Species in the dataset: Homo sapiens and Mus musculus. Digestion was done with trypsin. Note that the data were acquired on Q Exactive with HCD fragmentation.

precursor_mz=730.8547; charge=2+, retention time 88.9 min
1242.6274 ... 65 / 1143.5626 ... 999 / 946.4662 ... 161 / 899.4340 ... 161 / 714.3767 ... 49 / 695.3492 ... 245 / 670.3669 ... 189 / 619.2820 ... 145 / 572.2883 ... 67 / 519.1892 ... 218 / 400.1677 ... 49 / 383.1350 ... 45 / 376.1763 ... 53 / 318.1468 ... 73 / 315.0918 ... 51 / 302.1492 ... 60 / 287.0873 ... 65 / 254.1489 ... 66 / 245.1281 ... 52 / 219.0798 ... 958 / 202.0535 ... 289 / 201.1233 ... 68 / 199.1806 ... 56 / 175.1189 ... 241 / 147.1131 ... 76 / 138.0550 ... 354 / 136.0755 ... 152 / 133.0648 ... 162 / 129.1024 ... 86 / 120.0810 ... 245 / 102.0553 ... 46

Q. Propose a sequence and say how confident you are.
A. AM(+15.99)VPFGFPEFFR - high, 99%

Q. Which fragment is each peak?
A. 102.0553 -> imm E; 120.0810 -> imm F; 175.1189 -> y1; 219.0798 -> b2; 245.1281 -> PF internal; 254.1489 -> b3-CH4SO; 302.1492 -> PFG internal; 318.1468 -> b3; 572.2883 -> y9(2+); 619.2820 -> b6; 695.3492 -> y5; 899.4340 -> y7; 1143.5626 -> y9; 1242.6274 -> y10

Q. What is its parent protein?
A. Signal-induced proliferation-associated 1-like protein 2 (SIPA1L2, Q9P2F8, Homo sapiens), residues 224 to 235.

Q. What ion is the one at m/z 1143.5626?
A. m/z 1143.5626 is y9: the last 9 residues (PFGFPEFFR), charge 1+.